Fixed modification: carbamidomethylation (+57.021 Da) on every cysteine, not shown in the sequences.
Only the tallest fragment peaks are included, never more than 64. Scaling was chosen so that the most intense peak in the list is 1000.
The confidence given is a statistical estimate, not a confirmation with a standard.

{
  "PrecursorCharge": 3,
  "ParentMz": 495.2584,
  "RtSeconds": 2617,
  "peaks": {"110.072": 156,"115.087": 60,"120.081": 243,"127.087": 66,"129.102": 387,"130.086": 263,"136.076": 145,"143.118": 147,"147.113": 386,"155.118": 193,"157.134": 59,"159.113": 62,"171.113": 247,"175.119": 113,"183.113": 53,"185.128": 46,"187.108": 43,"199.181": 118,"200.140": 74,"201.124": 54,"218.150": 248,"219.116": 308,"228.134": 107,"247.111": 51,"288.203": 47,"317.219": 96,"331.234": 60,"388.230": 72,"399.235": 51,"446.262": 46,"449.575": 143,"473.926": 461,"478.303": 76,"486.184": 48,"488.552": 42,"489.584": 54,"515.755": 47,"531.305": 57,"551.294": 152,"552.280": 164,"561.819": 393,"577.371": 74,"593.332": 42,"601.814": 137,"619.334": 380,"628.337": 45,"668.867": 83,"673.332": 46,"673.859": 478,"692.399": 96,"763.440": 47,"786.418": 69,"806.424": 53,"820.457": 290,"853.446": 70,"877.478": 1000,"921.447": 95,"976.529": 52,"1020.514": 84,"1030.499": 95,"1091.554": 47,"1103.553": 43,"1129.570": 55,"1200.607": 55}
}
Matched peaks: 120.081 = F immonium, 129.102 = y1-H2O, 130.086 = y1-NH3, 136.076 = Y immonium, 147.113 = y1, 159.113 = y3^2+, 183.113 = b2-CH4SO, 200.140 = y2-H2O, 201.124 = y2-NH3, 218.150 = y2, 219.116 = a2, 247.111 = b2, 317.219 = y3, 446.262 = y4, 473.926 = precursor-CH4SO^3+, 489.584 = precursor-NH3^3+, 561.819 = y9^2+, 593.332 = y5, 619.334 = y10^2+, 668.867 = y11^2+, 853.446 = y7, 1103.553 = b9-CH4SO
Peptide matches:
  M(ox)VDLRPYFEVAK | 0.99
Modified residues: oxidation on M1
Formula: C68H106N16O19S
Calculated monoisotopic mass: 1482.7541 Da
Error: -0.5 ppm
Matched intensity: 43%
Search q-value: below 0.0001
Protein match: PRTRC system protein D (PHG330, Q7WX12)
Position in protein: 250-261

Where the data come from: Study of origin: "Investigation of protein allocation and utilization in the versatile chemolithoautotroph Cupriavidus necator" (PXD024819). Source species: Cupriavidus necator H16. Peptides were generated by digestion with trypsin. Peptides were fragmented with HCD and the spectra were recorded on Q Exactive HF.